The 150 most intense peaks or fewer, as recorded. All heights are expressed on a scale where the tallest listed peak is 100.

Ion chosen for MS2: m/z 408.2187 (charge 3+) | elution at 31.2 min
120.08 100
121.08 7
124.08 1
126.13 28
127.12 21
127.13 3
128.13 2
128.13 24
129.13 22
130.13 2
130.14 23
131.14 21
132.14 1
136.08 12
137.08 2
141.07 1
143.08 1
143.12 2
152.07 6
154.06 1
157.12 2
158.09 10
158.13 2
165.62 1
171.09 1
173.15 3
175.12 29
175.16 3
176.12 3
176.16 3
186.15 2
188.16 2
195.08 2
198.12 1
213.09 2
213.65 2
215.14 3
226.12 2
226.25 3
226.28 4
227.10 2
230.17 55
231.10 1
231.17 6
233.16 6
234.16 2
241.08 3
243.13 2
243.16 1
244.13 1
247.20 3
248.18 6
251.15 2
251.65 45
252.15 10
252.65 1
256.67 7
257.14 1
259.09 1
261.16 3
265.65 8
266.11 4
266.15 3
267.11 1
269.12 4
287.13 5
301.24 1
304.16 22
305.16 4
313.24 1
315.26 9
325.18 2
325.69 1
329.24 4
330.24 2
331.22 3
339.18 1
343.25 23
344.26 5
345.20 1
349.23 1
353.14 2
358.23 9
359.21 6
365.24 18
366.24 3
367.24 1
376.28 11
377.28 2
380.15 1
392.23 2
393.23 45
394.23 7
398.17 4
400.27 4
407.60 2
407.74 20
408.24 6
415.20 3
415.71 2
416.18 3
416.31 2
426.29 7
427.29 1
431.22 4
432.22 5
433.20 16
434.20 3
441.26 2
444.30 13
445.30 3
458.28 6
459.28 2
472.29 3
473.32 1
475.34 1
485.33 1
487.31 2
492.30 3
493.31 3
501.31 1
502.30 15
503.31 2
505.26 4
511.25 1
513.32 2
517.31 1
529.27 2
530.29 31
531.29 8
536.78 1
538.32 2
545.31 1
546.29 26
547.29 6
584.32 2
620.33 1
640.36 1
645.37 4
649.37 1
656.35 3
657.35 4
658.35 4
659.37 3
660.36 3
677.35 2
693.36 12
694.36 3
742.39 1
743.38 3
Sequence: [+229.1629]-YHFLEER
Conf.: 99%
Lower-ranked matches: none
Chemical formula: C54[13C]4H84N13[15N]O15
Theoretical neutral mass: 1221.6345 Da
Bonds covered: 6 of 6
Source protein: Asparaginyl-tRNA synthetase (NARS2, Q96I59)
Position in protein: 412-418
Taxon: Homo sapiens
Observed mass: 1221.634 Da
Order taken from the database: none
Assignments:
ion	m/z
y1	175.12
y2	304.16
y3	433.20
y4	546.29
y5	693.36
y6^2+	415.71
b1	393.23
b2	530.29
b2^2+	265.65
b3	677.35
b3^2+	339.18
y1-NH3	158.09
y2-NH3	287.13
y3-H2O	415.20
y3-NH3	416.18
a1	365.24
a2	502.30
a3	649.37
int(LE-CO)	215.14
int(EE-CO)	231.10
int(FL-CO)	233.16
int(EE-H2O)	241.08
int(LE)	243.13
int(EE)	259.09
int(FL)	261.16
imm(F)	120.08
imm(Y)	136.08
intact tag	230.17
reporter	126.13
reporter	127.12
reporter	127.13
reporter	128.13
reporter	128.13
reporter	129.13
reporter	130.13
reporter	130.14
reporter	131.14
imm(F) M+1	121.08
reporter M+1	132.14
imm(Y) M+1	137.08
y1 M+1	176.12
intact tag M+1	231.17
int(FL-CO) M+1	234.16
b2^2+ M+1	266.15
y2 M+1	305.16
a1 M+1	366.24
b1 M+1	394.23
b2 M+1	531.29
y4 M+1	547.29
y5 M+1	694.36

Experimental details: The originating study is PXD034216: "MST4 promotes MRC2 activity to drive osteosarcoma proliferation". In terms of species, the sample is from Homo sapiens. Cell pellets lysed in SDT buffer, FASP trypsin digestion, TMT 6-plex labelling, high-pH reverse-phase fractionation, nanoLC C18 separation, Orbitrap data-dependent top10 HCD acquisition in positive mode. The sample: strain: SaOS-2; material: osteosarcoma cells; tmt mix: MST4 overexpression and empty vector control, three replicates each. Digestion of the proteins employed trypsin. Spectra were acquired by HCD fragmentation; the instrument was Orbitrap Fusion.